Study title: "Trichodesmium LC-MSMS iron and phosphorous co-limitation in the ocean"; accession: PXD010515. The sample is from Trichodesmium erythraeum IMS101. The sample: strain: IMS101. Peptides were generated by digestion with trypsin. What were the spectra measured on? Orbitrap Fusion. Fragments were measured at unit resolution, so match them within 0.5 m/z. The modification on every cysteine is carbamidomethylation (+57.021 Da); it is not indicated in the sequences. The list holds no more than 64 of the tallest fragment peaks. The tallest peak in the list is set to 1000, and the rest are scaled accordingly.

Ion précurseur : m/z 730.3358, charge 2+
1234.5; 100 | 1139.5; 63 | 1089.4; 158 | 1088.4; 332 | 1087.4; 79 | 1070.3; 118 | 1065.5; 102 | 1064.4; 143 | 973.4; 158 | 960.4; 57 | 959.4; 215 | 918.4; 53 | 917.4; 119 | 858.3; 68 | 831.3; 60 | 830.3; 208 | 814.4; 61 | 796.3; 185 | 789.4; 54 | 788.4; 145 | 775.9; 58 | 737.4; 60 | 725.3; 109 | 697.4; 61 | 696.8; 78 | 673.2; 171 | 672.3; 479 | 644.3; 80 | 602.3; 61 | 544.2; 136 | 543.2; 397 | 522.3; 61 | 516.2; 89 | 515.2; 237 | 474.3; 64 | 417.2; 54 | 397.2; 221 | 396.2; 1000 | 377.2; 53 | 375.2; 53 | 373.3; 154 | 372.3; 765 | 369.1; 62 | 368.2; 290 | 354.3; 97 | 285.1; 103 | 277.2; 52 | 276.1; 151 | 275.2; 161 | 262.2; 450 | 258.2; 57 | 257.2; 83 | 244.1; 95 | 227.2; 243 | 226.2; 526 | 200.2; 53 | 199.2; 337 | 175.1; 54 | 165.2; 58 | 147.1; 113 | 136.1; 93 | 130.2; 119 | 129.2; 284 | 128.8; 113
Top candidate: (-17.03)-QFHFEWDDPKK (0.99)
Modifications: cyclisation to pyroglutamate on the N-terminus; Calculated mass: 1458.6568 Da; Mass error: +0.2 ppm; Explained intensity: 59%; Protein match: Photosystem antenna protein-like (Tery_1667, Q114Y6); Order taken from the database: Q1-H3
Assignments:
b3	396.2
y3	372.3
b5	672.3
b4	543.2
b8	1088.4
a3	368.2
y1-H2O	129.2
a4	515.2
b3 isotope	397.2
b5 isotope	673.2
y2	275.2
b7	973.4
b8 isotope	1089.4
y3 isotope	373.3
y6	788.4
y8	1064.4
b4 isotope	544.2
y7	917.4
b8-H2O	1070.3
y1	147.1
y8 isotope	1065.5
y3-H2O	354.3
y2-H2O	257.2
a5	644.3
b6	858.3
y5	602.3
y6 isotope	789.4
y7 isotope	918.4